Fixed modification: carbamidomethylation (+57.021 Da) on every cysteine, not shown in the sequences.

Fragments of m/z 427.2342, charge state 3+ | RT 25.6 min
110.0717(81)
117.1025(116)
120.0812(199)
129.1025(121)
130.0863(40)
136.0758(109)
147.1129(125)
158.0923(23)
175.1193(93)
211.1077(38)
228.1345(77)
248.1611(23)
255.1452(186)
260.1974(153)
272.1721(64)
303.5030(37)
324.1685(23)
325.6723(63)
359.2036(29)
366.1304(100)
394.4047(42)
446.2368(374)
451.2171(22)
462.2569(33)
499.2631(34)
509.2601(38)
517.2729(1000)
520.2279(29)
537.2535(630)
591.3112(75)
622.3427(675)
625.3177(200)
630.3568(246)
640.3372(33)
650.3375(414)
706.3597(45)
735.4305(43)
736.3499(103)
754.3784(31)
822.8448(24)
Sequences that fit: {"HRENLLASSPR": "99%"}
Molecular formula: C53H90N20O17 | Monoisotopic mass: 1278.6793 Da | Precursor error: +1.2 ppm | Explained intensity: 70% | Cleavages seen: 7 of 10 | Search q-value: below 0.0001 | Precursor neutral mass: 1278.681 Da | Stretches of unproven order: H1-N4
Assigned peaks:
110.0717 imm H
158.0923 y1-NH3
175.1193 y1
228.1345 NL internal
255.1452 y2-NH3
272.1721 y2
325.6723 b5++
359.2036 y3
446.2368 y4
499.2631 y5-H2O
509.2601 a4
517.2729 y5
520.2279 b4-NH3
537.2535 b4
622.3427 a5
630.3568 y6
650.3375 b5

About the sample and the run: Organism(s): Schistosoma mansoni. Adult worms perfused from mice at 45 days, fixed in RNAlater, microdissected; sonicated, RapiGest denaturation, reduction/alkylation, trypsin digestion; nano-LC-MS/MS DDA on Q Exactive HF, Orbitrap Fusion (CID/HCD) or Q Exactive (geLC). The sample: material: esophageal fragment; time: adult, 45 days after mouse infection. The proteins underwent trypsin digestion.